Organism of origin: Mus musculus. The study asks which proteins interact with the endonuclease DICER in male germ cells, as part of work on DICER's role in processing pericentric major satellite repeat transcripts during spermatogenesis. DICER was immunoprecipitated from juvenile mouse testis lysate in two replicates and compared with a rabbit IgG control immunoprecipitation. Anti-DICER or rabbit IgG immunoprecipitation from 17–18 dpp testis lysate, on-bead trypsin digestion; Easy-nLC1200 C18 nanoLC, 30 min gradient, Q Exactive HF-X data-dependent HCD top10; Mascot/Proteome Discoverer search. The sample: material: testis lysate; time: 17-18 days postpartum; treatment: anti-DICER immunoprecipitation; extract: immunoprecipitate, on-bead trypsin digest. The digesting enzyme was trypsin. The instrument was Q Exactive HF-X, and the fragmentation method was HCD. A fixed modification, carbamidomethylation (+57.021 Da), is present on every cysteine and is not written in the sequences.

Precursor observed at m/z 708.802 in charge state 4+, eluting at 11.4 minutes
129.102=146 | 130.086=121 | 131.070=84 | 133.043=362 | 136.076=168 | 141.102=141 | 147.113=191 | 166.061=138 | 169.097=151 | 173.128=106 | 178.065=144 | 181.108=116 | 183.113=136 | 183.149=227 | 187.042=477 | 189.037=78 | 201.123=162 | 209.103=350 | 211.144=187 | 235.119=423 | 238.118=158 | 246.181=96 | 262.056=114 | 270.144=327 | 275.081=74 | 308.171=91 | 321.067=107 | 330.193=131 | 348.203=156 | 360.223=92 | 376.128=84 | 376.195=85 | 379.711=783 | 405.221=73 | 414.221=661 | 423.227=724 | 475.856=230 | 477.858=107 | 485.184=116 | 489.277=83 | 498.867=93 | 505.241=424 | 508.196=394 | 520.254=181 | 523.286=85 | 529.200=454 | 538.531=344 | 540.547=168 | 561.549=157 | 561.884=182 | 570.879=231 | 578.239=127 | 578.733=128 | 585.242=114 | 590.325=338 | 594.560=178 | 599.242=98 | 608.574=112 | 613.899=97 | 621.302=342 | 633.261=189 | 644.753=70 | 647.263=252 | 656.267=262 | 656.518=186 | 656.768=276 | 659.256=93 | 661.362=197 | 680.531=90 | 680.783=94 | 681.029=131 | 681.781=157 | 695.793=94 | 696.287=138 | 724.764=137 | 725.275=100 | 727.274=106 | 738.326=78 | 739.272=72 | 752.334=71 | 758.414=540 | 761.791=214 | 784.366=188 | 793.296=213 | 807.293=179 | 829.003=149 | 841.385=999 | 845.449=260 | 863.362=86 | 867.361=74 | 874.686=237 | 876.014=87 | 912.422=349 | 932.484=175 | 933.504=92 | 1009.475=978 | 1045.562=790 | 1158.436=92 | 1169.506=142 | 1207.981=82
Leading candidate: LPHAVCCEDRQHCCPAGYTCNVK (0.99)
Elemental formula: C114H178N38O37S5 | Calculated monoisotopic mass: 2831.1819 Da | Matched intensity: 34% | Bonds covered: 14 of 22 | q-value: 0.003 | Protein match: Progranulin (Grn, P28798) | Cleavage: one end was not made by the enzyme
Interpreted peaks:
y1-H2O: 129.102
y1-NH3: 130.086
immonium C(cam): 133.043
immonium Y: 136.076
y1: 147.113
a2: 183.149
b2: 211.144
y2: 246.181
HAV internal: 308.171
b3-H2O: 330.193
b3: 348.203
y3: 360.223
TCN internal: 376.128
PHAV internal: 405.221
y9 2+: 505.241
y4: 520.254
b14 3+: 608.574
y5: 621.302
y11-H2O 2+: 656.267
y11-H2O 2+ 13C: 656.768
y22 4+: 680.531
y22 4+ 13C: 680.783
y22 4+ 13C2: 681.029
b12 2+: 752.334
y6: 784.366
y20 3+: 829.003
y7: 841.385
y14-NH3 2+: 867.361
y21 3+: 874.686
y8: 912.422
y9: 1009.475
y10: 1169.506